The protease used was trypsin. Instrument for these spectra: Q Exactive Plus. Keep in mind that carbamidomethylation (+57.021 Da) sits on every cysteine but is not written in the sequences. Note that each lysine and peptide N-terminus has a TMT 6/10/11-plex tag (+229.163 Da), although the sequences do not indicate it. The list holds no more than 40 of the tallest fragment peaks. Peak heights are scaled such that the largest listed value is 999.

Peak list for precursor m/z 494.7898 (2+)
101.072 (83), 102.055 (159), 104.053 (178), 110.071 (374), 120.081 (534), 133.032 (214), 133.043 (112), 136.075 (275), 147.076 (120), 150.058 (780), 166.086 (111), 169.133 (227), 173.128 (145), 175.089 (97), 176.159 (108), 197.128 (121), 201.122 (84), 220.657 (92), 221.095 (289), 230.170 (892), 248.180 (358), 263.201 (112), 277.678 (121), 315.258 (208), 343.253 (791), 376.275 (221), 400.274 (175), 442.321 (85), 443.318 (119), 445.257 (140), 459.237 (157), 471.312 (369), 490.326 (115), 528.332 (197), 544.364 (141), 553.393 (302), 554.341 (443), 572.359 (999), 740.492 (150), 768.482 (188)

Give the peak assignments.
* 104.053 = imm(M)
* 150.058 = y1
* 169.133 = internal PV-CO
* 197.128 = internal PV
* 221.095 = y2
* 230.170 = intact tag
* 315.258 = a1
* 343.253 = b1
* 400.274 = b2
* 443.318 = a3
* 471.312 = b3
* 544.364 = a4
* 572.359 = b4
* 768.482 = b6

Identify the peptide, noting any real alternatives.
LGATPVAM (0.99)

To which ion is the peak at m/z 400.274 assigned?
For m/z 400.274, the assignment is b2: the first 2 residues (LG), charge 1+.